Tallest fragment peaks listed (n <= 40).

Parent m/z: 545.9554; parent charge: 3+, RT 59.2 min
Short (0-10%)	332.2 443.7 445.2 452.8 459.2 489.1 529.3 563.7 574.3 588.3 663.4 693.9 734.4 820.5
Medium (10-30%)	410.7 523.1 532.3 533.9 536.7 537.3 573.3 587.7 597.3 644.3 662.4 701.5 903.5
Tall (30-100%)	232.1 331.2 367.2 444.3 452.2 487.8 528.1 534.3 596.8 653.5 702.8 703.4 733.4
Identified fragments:
  232.1 y2 +GR
  331.2 y3 +V
  444.3 y4 +L
  573.3 y5 +E
  701.5 y6 +Q
  903.5 y8 +SD
  452.2 y8^2+
  487.8 y9^2+ +A
  662.4 b3 +(tmtpro)-EDL
  733.4 b4 +A
  820.5 b5 +S
  410.7 b5^2+
  532.3 b7^2+ +DQ
  596.8 b8^2+ +E
  653.5 b9^2+ +L
  702.8 b10^2+ +V
  459.2 b6-H2O^2+
  587.7 b8-H2O^2+
  693.9 b10-H2O^2+
  644.3 b9-H2O^2+ or b3-H2O
  445.2 y4 isotope
  574.3 y5 isotope
  663.4 b3 isotope
  734.4 b4 isotope
Suggested sequence: (tmtpro)-EDLASDQELVGR - confident, 99%
Modified residues: a TMTpro tag on the N-terminus
Molecular formula: C62[13C]7H115N17[15N]2O26
Share of listed intensity explained: 70%
Cleavages seen: 8 of 11
Neutral mass: 1634.844 Da
Order not fixed by the main ion series: E1-L3, G11-R12

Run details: Taxon: Streptomyces formicae. Conditions of this sample: material: whole-cell biomass; medium: SFM agar; time: 5 days growth. Proteins were digested with trypsin. The measurements used Orbitrap Eclipse as the mass spectrometer and CID for fragmentation. The fragment scans are low resolution (about ±0.5 m/z).